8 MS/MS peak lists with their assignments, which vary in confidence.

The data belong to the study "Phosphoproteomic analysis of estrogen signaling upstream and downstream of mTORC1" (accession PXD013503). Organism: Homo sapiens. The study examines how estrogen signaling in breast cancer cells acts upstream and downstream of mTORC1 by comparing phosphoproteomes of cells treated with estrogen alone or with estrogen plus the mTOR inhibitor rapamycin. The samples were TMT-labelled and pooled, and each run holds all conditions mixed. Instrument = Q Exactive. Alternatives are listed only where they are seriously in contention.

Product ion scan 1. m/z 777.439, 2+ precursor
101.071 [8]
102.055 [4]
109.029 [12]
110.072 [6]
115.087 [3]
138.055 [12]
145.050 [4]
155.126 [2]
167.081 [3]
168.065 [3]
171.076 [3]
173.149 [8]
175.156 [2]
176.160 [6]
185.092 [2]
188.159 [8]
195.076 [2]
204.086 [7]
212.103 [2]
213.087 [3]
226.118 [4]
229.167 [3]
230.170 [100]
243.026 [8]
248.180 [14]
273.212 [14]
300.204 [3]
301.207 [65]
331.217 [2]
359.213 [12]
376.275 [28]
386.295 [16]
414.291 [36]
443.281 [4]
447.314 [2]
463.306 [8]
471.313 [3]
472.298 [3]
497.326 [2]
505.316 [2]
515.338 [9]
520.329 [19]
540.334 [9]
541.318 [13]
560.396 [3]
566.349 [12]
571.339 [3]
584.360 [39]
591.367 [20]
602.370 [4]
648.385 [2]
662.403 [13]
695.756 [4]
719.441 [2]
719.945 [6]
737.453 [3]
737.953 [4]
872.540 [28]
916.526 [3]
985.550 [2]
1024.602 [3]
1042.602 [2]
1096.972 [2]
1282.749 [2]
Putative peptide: [TMT6plex]-AITS[Phospho]PLAAGSK[TMT6plex]
P(correct): 99%
PTMs: a TMT 6/10/11-plex tag on the N-terminus, phosphorylation on S4 and a TMT 6/10/11-plex tag on K11
Share of listed intensity explained: 63%
Organism: Homo sapiens
Fragment annotation:
101.071 [8] ?
102.055 [4] ?
109.029 [12] ?
110.072 [6] ?
115.087 [3] ?
138.055 [12] ?
145.050 [4] ?
155.126 [2] ?
167.081 [3] ?
168.065 [3] ?
171.076 [3] ?
173.149 [8] ?
175.156 [2] ?
176.160 [6] ?
185.092 [2] ?
188.159 [8] ?
195.076 [2] ?
204.086 [7] ?
212.103 [2] ?
213.087 [3] ?
226.118 [4] ?
229.167 [3] ?
230.170 [100] tag ion
243.026 [8] ?
248.180 [14] ?
273.212 [14] a1
300.204 [3] ?
301.207 [65] b1
331.217 [2] ?
359.213 [12] ?
376.275 [28] y1
386.295 [16] a2
414.291 [36] b2
443.281 [4] ?
447.314 [2] ?
463.306 [8] y2
471.313 [3] ?
472.298 [3] ?
497.326 [2] b3-H2O
505.316 [2] ?
515.338 [9] b3
520.329 [19] y3
540.334 [9] ?
541.318 [13] ?
560.396 [3] ?
566.349 [12] ?
571.339 [3] ?
584.360 [39] b4-H3PO4
591.367 [20] y4
602.370 [4] ?
648.385 [2] ?
662.403 [13] y5
695.756 [4] ?
719.441 [2] ?
719.945 [6] ?
737.453 [3] ?
737.953 [4] ?
872.540 [28] y7
916.526 [3] ?
985.550 [2] ?
1024.602 [3] ?
1042.602 [2] y9-H3PO4
1096.972 [2] ?
1282.749 [2] ?

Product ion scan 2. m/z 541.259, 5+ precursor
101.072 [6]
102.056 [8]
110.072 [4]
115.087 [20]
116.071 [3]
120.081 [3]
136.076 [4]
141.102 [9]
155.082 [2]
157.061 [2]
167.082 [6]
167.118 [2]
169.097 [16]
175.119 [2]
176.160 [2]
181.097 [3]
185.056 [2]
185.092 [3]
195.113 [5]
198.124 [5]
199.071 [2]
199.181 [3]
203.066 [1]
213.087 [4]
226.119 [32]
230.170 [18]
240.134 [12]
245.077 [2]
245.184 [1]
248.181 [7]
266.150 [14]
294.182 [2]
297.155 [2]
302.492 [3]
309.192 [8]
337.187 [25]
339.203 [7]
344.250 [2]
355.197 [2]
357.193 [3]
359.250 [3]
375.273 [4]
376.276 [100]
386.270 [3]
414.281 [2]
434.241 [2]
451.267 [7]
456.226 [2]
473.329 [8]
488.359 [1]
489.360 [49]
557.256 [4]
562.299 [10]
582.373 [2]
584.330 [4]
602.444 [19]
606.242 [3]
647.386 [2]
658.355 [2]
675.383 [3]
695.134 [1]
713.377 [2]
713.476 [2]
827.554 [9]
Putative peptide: [TMT6plex]-RES[Phospho]ESES[Phospho]DETPPAAPQLIK[TMT6plex]
P(correct): 30%
Other possibilities: [TMT6plex]-RES[Phospho]ES[Phospho]ESDETPPAAPQLIK[TMT6plex] [25%]; [TMT6plex]-RES[Phospho]ESESDET[Phospho]PPAAPQLIK[TMT6plex] [20%]; [TMT6plex]-RESESES[Phospho]DET[Phospho]PPAAPQLIK[TMT6plex] [10%]
The peaks do not settle the modification site.
Organism: Homo sapiens
Fragment annotation (top candidate):
101.072 [6] immonium Q
102.056 [8] immonium E
110.072 [4] ?
115.087 [20] ?
116.071 [3] ?
120.081 [3] ?
136.076 [4] ?
141.102 [9] internal PA-CO
155.082 [2] ?
157.061 [2] ?
167.082 [6] ?
167.118 [2] internal PP-CO
169.097 [16] internal PA
175.119 [2] ?
176.160 [2] ?
181.097 [3] ?
185.056 [2] ?
185.092 [3] ?
195.113 [5] internal PP
198.124 [5] internal PQ-CO
199.071 [2] ?
199.181 [3] ?
203.066 [1] ?
213.087 [4] ?
226.119 [32] internal PQ
230.170 [18] tag ion
240.134 [12] internal PAA
245.077 [2] internal DE
245.184 [1] y2++
248.181 [7] ?
266.150 [14] internal PPA
294.182 [2] ?
297.155 [2] internal APQ
302.492 [3] ?
309.192 [8] ?
337.187 [25] internal PPAA
339.203 [7] internal PQL
344.250 [2] ?
355.197 [2] ?
357.193 [3] b4-H3PO4++
359.250 [3] y1-NH3
375.273 [4] ?
376.276 [100] y1
386.270 [3] b1
414.281 [2] y5++
434.241 [2] internal PPAAP
451.267 [7] ?
456.226 [2] ?
473.329 [8] ?
488.359 [1] ?
489.360 [49] y2
557.256 [4] ?
562.299 [10] internal PPAAPQ
582.373 [2] y9++
584.330 [4] b3-H3PO4
602.444 [19] y3
606.242 [3] b8-H3PO4++
647.386 [2] ?
658.355 [2] ?
675.383 [3] ?
695.134 [1] ?
713.377 [2] b4-H3PO4
713.476 [2] y4-NH3
827.554 [9] y5

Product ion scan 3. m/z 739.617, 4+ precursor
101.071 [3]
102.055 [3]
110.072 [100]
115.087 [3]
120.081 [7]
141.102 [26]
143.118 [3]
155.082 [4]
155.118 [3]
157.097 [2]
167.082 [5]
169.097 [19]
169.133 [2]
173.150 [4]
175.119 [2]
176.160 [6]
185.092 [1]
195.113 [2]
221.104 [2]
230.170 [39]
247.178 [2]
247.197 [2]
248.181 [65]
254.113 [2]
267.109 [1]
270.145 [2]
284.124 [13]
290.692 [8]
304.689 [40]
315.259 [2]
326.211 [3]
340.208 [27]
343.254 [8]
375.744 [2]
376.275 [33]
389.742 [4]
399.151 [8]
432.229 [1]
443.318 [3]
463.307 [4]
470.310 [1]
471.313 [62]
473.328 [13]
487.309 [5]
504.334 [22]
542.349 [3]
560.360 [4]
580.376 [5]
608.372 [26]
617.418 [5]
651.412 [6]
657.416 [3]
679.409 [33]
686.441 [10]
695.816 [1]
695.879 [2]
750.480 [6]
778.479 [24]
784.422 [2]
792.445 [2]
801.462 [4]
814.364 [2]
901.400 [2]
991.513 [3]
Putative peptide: no confident match

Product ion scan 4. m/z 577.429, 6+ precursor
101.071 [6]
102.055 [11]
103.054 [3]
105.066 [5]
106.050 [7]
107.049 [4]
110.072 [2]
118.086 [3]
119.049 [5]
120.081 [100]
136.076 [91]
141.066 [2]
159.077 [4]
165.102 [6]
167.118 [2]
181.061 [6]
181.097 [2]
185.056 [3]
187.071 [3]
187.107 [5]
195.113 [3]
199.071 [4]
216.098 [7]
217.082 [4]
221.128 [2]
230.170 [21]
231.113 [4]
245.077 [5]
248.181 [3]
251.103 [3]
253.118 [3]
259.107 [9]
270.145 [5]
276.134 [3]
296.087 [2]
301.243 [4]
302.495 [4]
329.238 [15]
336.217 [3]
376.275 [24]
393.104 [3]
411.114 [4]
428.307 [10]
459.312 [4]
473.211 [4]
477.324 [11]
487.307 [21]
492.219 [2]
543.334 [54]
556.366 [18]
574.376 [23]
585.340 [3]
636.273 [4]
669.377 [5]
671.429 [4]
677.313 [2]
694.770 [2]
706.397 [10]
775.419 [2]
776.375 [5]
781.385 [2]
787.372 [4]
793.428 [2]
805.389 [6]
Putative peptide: no reliable match

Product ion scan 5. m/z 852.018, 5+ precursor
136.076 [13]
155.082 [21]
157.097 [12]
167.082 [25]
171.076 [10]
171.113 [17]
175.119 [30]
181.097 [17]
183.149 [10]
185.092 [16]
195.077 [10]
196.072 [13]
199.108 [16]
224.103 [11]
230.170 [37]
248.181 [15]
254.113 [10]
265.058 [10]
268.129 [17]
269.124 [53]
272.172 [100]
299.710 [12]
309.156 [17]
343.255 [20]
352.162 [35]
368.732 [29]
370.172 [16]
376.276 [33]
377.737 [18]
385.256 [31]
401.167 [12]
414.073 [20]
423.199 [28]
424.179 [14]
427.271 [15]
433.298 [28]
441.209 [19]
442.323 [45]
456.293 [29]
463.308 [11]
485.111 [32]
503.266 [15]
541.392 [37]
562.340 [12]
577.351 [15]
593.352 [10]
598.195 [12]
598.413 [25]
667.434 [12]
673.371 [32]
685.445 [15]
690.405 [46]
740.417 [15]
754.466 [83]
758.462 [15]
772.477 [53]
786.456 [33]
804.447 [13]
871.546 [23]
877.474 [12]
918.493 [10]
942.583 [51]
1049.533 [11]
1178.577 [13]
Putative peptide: unassigned

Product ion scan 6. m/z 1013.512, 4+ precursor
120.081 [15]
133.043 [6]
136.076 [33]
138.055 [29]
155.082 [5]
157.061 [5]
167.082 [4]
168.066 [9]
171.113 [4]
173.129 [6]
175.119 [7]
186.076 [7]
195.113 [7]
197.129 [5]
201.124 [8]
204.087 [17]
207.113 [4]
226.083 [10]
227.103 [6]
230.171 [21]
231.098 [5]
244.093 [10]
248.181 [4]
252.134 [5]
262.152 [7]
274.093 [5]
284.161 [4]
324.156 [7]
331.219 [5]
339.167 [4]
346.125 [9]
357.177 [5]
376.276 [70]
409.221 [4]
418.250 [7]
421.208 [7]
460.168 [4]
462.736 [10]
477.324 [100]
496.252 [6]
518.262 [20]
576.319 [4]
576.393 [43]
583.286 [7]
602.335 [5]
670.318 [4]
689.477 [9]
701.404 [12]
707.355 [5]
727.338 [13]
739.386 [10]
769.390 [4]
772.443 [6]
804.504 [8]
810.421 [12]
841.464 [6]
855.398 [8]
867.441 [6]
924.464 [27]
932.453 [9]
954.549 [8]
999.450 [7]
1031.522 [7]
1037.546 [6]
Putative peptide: no peptide assigned

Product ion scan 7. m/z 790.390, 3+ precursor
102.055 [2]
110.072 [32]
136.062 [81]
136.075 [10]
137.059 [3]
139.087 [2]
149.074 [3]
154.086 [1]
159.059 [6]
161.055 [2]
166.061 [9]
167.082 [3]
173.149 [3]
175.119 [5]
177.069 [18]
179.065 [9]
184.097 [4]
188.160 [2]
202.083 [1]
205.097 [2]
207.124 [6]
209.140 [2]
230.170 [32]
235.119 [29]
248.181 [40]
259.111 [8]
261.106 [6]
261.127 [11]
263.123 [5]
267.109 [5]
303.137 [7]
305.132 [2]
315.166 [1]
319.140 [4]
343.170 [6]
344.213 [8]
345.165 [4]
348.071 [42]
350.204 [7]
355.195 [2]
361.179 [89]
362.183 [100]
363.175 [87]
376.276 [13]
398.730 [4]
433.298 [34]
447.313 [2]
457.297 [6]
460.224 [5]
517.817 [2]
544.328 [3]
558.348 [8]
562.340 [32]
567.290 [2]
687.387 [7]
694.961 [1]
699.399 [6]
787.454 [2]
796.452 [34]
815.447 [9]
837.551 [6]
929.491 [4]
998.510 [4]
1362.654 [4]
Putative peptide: [TMT6plex]-NLTEQNS[Phospho]YSNIPHEGK[TMT6plex]
P(correct): 55%
Other possibilities: [TMT6plex]-NLTEQNSYS[Phospho]NIPHEGK[TMT6plex] [40%]
The peaks do not settle the modification site.
Fragment annotation (top candidate):
102.055 [2] immonium E
110.072 [32] immonium H
136.062 [81] ?
136.075 [10] immonium Y
137.059 [3] ?
139.087 [2] ?
149.074 [3] ?
154.086 [1] ?
159.059 [6] ?
161.055 [2] ?
166.061 [9] ?
167.082 [3] ?
173.149 [3] ?
175.119 [5] ?
177.069 [18] ?
179.065 [9] ?
184.097 [4] ?
188.160 [2] ?
202.083 [1] ?
205.097 [2] ?
207.124 [6] ?
209.140 [2] ?
230.170 [32] tag ion
235.119 [29] ?
248.181 [40] ?
259.111 [8] ?
261.106 [6] ?
261.127 [11] ?
263.123 [5] ?
267.109 [5] ?
303.137 [7] ?
305.132 [2] ?
315.166 [1] internal SNI
319.140 [4] ?
343.170 [6] ?
344.213 [8] b1
345.165 [4] ?
348.071 [42] ?
350.204 [7] y4++
355.195 [2] ?
361.179 [89] ?
362.183 [100] ?
363.175 [87] ?
376.276 [13] y1
398.730 [4] y5++
433.298 [34] y2
447.313 [2] ?
457.297 [6] b2
460.224 [5] ?
517.817 [2] ?
544.328 [3] y3-H2O
558.348 [8] b3
562.340 [32] y3
567.290 [2] ?
687.387 [7] b4
694.961 [1] ?
699.399 [6] y4
787.454 [2] a5
796.452 [34] y5
815.447 [9] b5
837.551 [6] ?
929.491 [4] b6
998.510 [4] b7-H3PO4
1362.654 [4] b10-H3PO4

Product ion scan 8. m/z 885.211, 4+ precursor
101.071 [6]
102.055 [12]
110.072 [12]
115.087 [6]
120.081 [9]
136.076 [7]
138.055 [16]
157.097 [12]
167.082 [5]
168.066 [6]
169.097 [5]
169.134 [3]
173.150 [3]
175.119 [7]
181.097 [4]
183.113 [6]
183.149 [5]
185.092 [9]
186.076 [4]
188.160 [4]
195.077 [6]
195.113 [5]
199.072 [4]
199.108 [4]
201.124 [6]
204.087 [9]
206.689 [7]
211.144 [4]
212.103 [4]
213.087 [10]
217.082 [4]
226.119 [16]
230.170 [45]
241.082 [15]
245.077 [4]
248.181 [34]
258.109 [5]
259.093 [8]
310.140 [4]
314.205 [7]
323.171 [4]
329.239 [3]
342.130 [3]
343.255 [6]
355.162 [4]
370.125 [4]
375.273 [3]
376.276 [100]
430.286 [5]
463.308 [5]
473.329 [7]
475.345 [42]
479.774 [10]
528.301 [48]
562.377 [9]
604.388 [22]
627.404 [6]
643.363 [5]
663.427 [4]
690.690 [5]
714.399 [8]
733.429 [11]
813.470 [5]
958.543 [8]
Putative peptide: no peptide assigned